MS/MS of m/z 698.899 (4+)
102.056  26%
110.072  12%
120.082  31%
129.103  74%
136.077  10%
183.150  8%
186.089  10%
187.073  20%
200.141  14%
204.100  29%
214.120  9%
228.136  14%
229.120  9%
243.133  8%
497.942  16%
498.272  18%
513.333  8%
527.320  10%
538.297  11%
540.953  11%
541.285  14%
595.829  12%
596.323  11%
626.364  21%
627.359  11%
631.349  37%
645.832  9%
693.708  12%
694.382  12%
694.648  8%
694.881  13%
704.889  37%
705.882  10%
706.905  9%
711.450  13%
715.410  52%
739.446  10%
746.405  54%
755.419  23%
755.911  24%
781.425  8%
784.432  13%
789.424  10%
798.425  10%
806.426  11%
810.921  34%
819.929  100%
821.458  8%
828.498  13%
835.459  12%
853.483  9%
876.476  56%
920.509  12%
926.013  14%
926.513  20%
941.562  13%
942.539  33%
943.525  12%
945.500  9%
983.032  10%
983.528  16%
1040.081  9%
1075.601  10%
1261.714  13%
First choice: KVLADLAVHDAGAFTELVNLAKAQINA
Probability: 90%
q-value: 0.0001
Taxon: Acididesulfobacillus acetoxydans
Residues whose order the peaks leave open: K1-D5, L6-A7, V8-G12, A21-I25, N26-A27
Interpreted peaks: y2 = 204.100, y7 = 715.410, y8 = 828.498, y9 = 942.539, b5 = 527.320, b7 = 711.450, b12^2 = 595.829, b13 = 1261.714, b13^2 = 631.349, b14^2 = 704.889, b15^2 = 755.419, b16^2 = 819.929, b17^2 = 876.476, b18^2 = 926.013, b19^2 = 983.032, y2-18 = 186.089, y2-17 = 187.073, y6-17 = 627.359, y16-18^2 = 821.458, y19-17^2 = 983.528, b15-18^2 = 746.405, b16-18^2 = 810.921, parent-18^4 = 694.382, parent-17^4 = 694.648, internal AK = 200.141, internal VN = 214.120, internal NL = 228.136, internal DL = 229.120, imm E = 102.056, imm H = 110.072, imm F = 120.082, b18^2+i = 926.513

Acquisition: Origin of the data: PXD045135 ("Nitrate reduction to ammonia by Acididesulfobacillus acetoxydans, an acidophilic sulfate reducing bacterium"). Species: Acididesulfobacillus acetoxydans. Sample details: strain: DSM 29876; material: cells; medium: anoxic basal medium with glycerol and yeast extract; time: mid-exponential phase; treatment: sulfate as electron acceptor (20 mM sulfate). The peptides result from digestion with trypsin. Acquired on Orbitrap Exploris 480 with HCD.